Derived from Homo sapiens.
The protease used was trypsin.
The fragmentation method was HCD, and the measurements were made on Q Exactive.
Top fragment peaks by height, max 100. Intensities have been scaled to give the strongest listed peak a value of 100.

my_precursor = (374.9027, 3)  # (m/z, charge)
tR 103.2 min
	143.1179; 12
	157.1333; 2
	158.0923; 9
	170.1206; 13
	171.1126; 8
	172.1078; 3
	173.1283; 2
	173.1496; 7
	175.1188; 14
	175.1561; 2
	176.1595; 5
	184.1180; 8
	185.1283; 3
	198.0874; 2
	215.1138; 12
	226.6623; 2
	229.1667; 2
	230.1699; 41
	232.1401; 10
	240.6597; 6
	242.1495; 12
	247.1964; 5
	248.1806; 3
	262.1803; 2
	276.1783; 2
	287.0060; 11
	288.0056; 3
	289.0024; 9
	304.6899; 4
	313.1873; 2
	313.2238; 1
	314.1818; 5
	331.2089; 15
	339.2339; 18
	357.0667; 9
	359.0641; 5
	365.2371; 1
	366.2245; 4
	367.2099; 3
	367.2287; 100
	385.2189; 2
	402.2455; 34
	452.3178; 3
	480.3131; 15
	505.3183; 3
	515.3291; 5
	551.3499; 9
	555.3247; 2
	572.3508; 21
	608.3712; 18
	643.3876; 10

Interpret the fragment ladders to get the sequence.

Charge 3+ and m/z 374.9027 put the neutral mass of the precursor at 1121.686 Da.

y-ion ladder, read starting at the C-terminus, from H2O plus a proton (19.018):
y1 175.1188: +156.1010 = R
y2 232.1401: +57.0213 = G
y3 331.2089: +99.0688 = V
y4 402.2455: +71.0366 = A
y5 515.3291: +113.0836 = L/I
y6 572.3508: +57.0217 = G
y7 643.3876: +71.0368 = A
MH+ exceeds the last y ion by 479.31, corresponding to a gap that could be H + L/I, after taking off the terminal +229.16

With a proton (1.007) as the starting point, the b ladder from the N-terminus reads:
b1 367.2287: +366.2214 = H with the terminal +229.16
b2 480.3131: +113.0844 = L/I
b3 551.3499: +71.0368 = A
b4 608.3712: +57.0213 = G

The spectrum is assigned to (tmt)-HLAGLAVGR, calculated mass 1121.687 Da. The mass differences alone cannot distinguish L from I.

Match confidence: almost certain, 99%
Explained peaks: 367.2287 b1, 230.1699 cleaved tag, 402.2455 y4, 572.3508 y6, 339.2339 a1, 608.3712 b4, 331.2089 y3, 480.3131 b2, 175.1188 y1, 215.1138 y2-17, 242.1495 int. LAG, 143.1179 int. GL-28, 643.3876 y7, 232.1401 y2, 158.0923 y1-17, 551.3499 b3, 171.1126 int. GL, 184.1180 b1^2+, 240.6597 b2^2+, 314.1818 y3-17, 515.3291 y5, 304.6899 b4^2+, 452.3178 a2, 185.1283 int. LA, 385.2189 y4-17, 276.1783 b3^2+, 157.1333 int. LA-28, 555.3247 y6-17, 313.1873 int. AGLA